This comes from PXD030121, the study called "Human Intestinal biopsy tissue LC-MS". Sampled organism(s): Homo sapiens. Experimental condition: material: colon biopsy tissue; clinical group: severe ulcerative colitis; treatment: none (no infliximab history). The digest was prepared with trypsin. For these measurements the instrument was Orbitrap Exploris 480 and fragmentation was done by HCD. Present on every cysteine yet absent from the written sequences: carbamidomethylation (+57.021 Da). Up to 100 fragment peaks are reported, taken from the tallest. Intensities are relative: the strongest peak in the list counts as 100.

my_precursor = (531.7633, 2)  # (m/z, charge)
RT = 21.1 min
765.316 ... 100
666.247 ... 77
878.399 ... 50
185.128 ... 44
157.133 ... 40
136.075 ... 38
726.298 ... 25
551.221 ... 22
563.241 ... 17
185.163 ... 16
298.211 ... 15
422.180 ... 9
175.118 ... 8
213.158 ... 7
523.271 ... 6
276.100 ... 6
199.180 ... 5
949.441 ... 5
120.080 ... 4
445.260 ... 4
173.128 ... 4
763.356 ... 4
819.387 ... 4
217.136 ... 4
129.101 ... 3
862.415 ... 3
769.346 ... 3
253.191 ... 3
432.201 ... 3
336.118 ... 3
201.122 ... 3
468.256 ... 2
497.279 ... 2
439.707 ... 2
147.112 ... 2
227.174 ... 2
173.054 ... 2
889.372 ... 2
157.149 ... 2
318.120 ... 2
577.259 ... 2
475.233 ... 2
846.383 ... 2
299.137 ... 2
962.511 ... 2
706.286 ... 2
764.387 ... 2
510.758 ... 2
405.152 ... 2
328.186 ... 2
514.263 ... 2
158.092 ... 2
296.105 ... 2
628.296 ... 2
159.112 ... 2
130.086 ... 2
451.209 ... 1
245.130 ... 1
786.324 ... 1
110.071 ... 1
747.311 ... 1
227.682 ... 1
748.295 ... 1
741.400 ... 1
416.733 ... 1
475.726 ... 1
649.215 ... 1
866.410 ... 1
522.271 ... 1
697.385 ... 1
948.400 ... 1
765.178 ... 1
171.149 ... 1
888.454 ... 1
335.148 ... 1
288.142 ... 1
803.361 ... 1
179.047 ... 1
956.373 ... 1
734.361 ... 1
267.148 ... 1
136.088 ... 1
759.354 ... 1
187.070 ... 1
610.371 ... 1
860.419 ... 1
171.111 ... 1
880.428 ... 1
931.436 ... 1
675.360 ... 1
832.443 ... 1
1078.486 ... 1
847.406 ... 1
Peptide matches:
  ALIVDESCR (confidence 0.99)
Chemical formula: C43H75N13O16S | Monoisotopic mass: 1061.5175 Da | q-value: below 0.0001 | Protein: Phostensin (PPP1R18, Q6NYC8) | Location: 604-612 | Measured neutral mass: 1061.512 Da | Order not fixed by the main ion series: A1-L2
Fragment matches:
a2: 157.133
y1-NH3: 158.092
y1: 175.118
b2: 185.128
int IV-CO: 185.163
int LI-CO: 199.180
int IV: 213.158
int LI: 227.174
b3: 298.211
y2-NH3: 318.120
int IVD: 328.186
y2: 335.148
y3-NH3: 405.152
y3: 422.180
y7++: 439.707
y4: 551.221
y5-NH3: 649.215
y5: 666.247
y6-H2O: 747.311
y6-NH3: 748.295
y6: 765.316
y7: 878.399